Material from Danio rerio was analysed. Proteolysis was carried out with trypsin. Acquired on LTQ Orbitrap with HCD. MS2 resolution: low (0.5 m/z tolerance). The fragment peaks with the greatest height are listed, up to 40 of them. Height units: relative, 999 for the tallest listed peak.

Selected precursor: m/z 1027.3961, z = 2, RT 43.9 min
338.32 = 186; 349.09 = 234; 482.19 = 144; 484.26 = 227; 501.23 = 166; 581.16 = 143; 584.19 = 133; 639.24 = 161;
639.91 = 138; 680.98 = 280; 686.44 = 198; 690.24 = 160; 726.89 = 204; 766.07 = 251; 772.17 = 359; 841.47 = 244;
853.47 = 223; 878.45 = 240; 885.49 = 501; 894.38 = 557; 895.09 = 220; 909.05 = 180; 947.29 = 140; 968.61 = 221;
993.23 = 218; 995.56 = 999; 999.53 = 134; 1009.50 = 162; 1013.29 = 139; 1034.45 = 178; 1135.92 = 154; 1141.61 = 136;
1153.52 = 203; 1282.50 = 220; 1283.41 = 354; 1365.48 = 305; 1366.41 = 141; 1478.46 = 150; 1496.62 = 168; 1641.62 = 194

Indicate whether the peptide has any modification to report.
Yes. Reportable: oxidation on M6, carbamidomethylation on C8 and carbamidomethylation on C10.

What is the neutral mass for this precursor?
A neutral mass of 2052.778 Da follows from (m/z − 1.00728) × 2.

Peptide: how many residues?
The peptide is 16 residues long.

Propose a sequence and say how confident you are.
1. GYQYLM[Oxidation]EC[Carbamidomethyl]DC[Carbamidomethyl]HGGEYR, 0.99

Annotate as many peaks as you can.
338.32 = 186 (y2); 349.09 = 234 (b3); 482.19 = 144 (?); 484.26 = 227 (a4); 501.23 = 166 (?); 581.16 = 143 (y5); 584.19 = 133 (?); 639.24 = 161 (?);
639.91 = 138 (?); 680.98 = 280 (?); 686.44 = 198 (?); 690.24 = 160 (?); 726.89 = 204 (?); 766.07 = 251 (b12 2+); 772.17 = 359 (y12 2+ or b6); 841.47 = 244 (?);
853.47 = 223 (y13 2+); 878.45 = 240 (y7); 885.49 = 501 (?); 894.38 = 557 (?); 895.09 = 220 (?); 909.05 = 180 (?); 947.29 = 140 (?); 968.61 = 221 (?);
993.23 = 218 (y8); 995.56 = 999 (?); 999.53 = 134 (?); 1009.50 = 162 (?); 1013.29 = 139 (?); 1034.45 = 178 (?); 1135.92 = 154 (?); 1141.61 = 136 (?);
1153.52 = 203 (y9); 1282.50 = 220 (y10); 1283.41 = 354 (?); 1365.48 = 305 (?); 1366.41 = 141 (?); 1478.46 = 150 (?); 1496.62 = 168 (?); 1641.62 = 194 (?)

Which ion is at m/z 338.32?
The ion at m/z 338.32 is y2, corresponding to the last 2 residues (YR), charge 1+.

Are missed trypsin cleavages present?
None.